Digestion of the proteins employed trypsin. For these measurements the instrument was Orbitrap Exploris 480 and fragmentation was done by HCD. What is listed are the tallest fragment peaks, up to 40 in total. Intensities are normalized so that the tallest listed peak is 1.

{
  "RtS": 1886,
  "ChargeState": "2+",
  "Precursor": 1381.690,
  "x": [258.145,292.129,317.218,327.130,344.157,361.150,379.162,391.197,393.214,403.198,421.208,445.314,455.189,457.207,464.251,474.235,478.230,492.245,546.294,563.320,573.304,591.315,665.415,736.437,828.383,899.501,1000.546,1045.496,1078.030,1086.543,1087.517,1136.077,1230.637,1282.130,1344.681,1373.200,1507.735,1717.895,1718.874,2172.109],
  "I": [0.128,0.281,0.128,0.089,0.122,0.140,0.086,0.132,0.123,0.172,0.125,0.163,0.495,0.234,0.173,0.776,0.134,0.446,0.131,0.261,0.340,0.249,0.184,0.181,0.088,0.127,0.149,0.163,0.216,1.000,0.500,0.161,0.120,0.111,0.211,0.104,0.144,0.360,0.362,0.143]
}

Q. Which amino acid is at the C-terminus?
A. K, lysine.

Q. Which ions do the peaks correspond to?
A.
  317.218 y3
  445.314 y4
  736.437 y7
  899.501 y8
  1000.546 y9
  1230.637 y11
  1344.681 y12
  1507.735 y13
  1717.895 y15
  1086.543 y19(2+)
  1136.077 y20(2+)
  258.145 b3
  421.208 b4
  492.245 b5
  591.315 b6
  1045.496 b10
  1078.030 y19-17(2+)
  403.198 b4-18
  474.235 b5-18
  573.304 b6-18
  393.214 a4
  464.251 a5
  563.320 a6
  292.129 internal GYA
  327.130 internal PDN
  361.150 internal YNT-18
  379.162 internal YNT
  391.197 internal LYN
  455.189 internal PDNQ

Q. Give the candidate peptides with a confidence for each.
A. SIGYAVPDNQPLYNTETYAGYKLGK (high)

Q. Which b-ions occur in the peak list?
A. b3, b4, b5, b6 and b10.

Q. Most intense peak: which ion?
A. For m/z 1086.543, the assignment is y19(2+): the last 19 residues (PDNQPLYNTETYAGYKLGK), charge 2+.

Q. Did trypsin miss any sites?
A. 1 altogether: after K22.